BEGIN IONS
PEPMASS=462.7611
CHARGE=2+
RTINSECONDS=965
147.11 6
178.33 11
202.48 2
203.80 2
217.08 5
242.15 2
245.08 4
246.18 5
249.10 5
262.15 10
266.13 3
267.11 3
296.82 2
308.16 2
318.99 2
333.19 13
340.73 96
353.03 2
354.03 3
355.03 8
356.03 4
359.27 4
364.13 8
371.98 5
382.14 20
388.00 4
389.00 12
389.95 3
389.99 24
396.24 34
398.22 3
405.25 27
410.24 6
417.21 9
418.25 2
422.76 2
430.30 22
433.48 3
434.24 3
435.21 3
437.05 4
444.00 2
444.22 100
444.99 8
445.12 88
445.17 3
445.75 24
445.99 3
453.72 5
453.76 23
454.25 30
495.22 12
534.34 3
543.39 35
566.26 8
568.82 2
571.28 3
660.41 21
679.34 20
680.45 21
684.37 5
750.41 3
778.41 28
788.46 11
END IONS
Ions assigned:
147.11  y1
246.18  y2
249.10  b2-H2O
267.11  b2
359.27  y3
364.13  b3-H2O
382.14  b3
430.30  y4
453.76  precursor-H2O^2
454.25  precursor-NH3^2
495.22  b4
543.39  y5
566.26  b5
679.34  b6
750.41  a7
778.41  b7
Candidates: {"EHDLAIVK": "70%"}
Observed mass: 923.508 Da

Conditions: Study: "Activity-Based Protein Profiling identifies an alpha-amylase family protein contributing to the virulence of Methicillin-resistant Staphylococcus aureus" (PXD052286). The specimen is from Staphylococcus aureus. Live cells labelled with biotinylated probes (2 µM) or DMSO, lysed in RIPA, streptavidin enrichment, on-bead trypsin digestion, C18 cleanup; nanoLC C18 60 min gradient, Orbitrap Exploris 480 DDA Top20; Proteome Discoverer 2.5. Proteins were proteolysed with trypsin. Fragmented using CID.